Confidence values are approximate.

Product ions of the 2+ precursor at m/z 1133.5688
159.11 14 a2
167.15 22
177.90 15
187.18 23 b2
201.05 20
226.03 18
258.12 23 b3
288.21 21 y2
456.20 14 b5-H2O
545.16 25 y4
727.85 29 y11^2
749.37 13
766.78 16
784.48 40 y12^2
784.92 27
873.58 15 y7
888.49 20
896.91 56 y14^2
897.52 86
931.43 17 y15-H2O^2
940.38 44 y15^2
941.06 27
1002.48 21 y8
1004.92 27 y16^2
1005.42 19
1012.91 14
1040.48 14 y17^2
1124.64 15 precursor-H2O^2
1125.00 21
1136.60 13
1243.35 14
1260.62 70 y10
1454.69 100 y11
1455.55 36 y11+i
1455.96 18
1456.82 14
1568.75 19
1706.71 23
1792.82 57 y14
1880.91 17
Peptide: SVAESPQLH(+57.02)EEESLKEQLR (likely)

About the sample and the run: Peptides were generated by digestion with trypsin. Peptide fragmentation: HCD. Fragment tolerance: 0.5 m/z.